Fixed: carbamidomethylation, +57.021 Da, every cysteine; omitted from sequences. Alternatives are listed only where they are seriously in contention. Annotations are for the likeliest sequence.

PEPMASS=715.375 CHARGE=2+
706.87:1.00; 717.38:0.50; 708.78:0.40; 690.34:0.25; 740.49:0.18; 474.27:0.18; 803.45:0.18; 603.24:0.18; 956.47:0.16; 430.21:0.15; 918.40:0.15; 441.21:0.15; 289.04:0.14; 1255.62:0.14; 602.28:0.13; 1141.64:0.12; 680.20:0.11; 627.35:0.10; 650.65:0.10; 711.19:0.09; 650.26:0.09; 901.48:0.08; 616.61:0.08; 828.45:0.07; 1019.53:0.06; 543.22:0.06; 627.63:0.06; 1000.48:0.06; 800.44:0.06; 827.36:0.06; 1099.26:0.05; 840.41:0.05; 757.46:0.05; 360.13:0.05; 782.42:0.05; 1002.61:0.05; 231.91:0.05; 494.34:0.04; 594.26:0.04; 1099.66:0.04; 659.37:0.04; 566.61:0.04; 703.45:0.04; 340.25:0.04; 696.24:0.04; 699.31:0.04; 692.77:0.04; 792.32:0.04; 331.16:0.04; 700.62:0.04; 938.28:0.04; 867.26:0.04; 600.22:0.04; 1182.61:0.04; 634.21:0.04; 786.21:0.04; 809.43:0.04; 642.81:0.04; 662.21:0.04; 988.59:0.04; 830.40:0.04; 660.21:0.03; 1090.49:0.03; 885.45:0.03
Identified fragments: 706.87 parent-18^2+; 690.34 y6; 740.49 b7; 474.27 y4; 803.45 y7; 603.24 y5; 956.47 b9; 918.40 y8; 289.04 y2; 1255.62 b12; 602.28 y11^2+; 1141.64 b11; 627.35 b6; 901.48 y8-17; 1019.53 y9; 827.36 b8; 360.13 y3; 494.34 b5-18; 340.25 b3; 809.43 b8-18; 1090.49 y10
Candidates, best first:
* ILLATDLSENANR: 0.99
Formula: C60H104N18O22
Monoisotopic mass: 1428.7573 Da
Share of listed intensity explained: 51%
Backbone bonds with an ion: 11 of 12
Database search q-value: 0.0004
Source protein: UspA domain-containing protein (dsmv_3544, S7T9G6)
Position in protein: 11-23
Observed mass: 1428.735 Da
Order not fixed by the main ion series: none

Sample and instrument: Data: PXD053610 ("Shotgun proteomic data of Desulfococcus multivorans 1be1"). Sample organism: Desulfococcus multivorans DSM 2059. The sample: strain: 1be1 (DSM 2059); material: cells; extract: whole-cell lysate, tryptic digest (soluble proteins, shotgun). Protease used: trypsin. Data were collected on Bruker Daltonics amaZon series. Fragment tolerance: 0.5 m/z.